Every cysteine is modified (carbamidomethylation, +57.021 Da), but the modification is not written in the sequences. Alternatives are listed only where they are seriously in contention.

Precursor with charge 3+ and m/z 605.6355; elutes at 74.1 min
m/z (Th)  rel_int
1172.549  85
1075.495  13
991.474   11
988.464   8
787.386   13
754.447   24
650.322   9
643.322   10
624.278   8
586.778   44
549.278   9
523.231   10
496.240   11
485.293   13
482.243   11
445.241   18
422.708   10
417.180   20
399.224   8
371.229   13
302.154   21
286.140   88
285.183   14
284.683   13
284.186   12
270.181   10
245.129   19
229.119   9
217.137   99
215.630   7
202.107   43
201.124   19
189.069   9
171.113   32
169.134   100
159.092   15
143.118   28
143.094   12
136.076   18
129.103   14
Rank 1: IMGLDLPSGGHLTHGFY
Reliability: 99%
Monoisotopic mass: 1813.8821 Da; Mass error: +1.4 ppm; Cleavages seen: 8 of 16; Neutral mass: 1813.885 Da; Specificity: one end was not made by the enzyme; Residues the ladder does not order: I1-M2, L4-D5, G9-L12, H14-Y17
Identified fragments:
y4	523.231
y5	624.278
y9	988.464
y10	1075.495
y11	1172.549
y11++	586.778
y12++	643.322
b2	245.129
b3	302.154
a2	217.137
GLD internal	286.140
GLDL internal	399.224
MGLD internal	417.180
PSGGHL internal	549.278
immonium Y	136.076

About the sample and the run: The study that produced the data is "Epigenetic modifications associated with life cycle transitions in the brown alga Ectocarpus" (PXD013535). The sample comes from Ectocarpus siliculosus. Experimental condition: strain: Ec32; material: histones from isolated nuclei; extract: acid-extracted histones, SDS-PAGE gel band, protease digest. The proteins underwent trypsin digestion. Setup: Q Exactive HF-X, HCD.